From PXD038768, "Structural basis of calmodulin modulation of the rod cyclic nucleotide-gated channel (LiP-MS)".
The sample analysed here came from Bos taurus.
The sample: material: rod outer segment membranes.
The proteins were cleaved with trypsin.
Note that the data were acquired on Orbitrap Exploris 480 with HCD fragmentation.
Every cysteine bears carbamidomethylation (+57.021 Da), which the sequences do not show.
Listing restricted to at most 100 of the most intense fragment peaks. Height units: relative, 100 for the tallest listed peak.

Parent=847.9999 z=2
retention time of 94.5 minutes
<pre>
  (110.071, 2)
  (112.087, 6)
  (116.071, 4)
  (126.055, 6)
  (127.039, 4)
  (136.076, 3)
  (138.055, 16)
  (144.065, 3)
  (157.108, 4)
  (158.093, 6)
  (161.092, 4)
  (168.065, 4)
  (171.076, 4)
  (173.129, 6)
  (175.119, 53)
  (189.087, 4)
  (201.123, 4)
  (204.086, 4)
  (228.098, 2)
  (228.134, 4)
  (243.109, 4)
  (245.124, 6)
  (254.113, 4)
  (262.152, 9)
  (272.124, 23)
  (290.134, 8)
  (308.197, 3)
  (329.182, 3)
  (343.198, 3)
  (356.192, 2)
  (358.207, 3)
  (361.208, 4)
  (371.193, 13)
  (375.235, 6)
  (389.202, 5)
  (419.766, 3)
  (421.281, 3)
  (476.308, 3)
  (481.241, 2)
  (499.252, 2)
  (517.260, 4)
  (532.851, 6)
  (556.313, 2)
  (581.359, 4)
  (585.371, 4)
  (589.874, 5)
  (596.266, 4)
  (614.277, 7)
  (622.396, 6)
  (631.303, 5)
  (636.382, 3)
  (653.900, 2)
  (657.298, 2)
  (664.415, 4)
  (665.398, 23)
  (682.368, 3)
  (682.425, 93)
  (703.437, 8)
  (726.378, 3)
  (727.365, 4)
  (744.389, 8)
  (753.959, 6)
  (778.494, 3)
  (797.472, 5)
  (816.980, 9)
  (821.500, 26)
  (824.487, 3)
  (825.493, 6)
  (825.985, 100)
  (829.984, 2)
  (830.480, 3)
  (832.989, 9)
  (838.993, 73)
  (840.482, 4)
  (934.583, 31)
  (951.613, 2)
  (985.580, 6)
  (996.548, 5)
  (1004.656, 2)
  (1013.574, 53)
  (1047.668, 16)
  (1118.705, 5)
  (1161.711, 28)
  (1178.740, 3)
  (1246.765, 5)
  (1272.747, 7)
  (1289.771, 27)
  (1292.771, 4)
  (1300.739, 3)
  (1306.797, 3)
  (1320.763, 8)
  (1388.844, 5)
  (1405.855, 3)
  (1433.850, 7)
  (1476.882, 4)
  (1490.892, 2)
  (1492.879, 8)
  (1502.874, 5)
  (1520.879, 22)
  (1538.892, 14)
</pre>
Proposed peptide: TSTVQNLLRPPIISR (0.99)
Molecular formula: C74H131N23O22; Calculated mass: 1693.9839 Da; Protein's organism: Bos taurus; Residues the ladder does not order: P11-I12
Peak assignments: imm R-17 (112.087), y1-18 (157.108), y1-17 (158.093), a2 (161.092), b2-18 (171.076), TV-28 internal (173.129), y1 (175.119), b2 (189.087), TV internal (201.123), VQ internal (228.134), QN internal (243.109), y2-17 (245.124), y2 (262.152), b3-18 (272.124), b3 (290.134), PPI internal (308.197), TVQ internal (329.182), QNL internal (356.192), y3-17 (358.207), a4 (361.208), b4-18 (371.193), y3 (375.235), b4 (389.202), y7^2+ (419.766), PPII internal (421.281), y8^2+ (476.308), b5-18 (499.252), b5 (517.260), y9^2+ (532.851), y10-17^2+ (581.359), y5 (585.371), y10^2+ (589.874), b6-17 (614.277), b6 (631.303), y11^2+ (653.900), y6-18 (664.415), y6-17 (665.398), y6 (682.425), y12^2+ (703.437), b7-18 (726.378), b7-17 (727.365), b7 (744.389), y13^2+ (753.959), y14^2+ (797.472), y7-17 (821.500), p-18^2+ (838.993), y8-17 (934.583), y8 (951.613), a9 (985.580), b9-17 (996.548), b9 (1013.574), y9-17 (1047.668), y10-17 (1161.711), y10 (1178.740), y11-17 (1289.771), a12 (1292.771), y11 (1306.797), b12 (1320.763), y12-17 (1388.844), y12 (1405.855), b13 (1433.850), a14 (1492.879), b14-18 (1502.874), b14 (1520.879)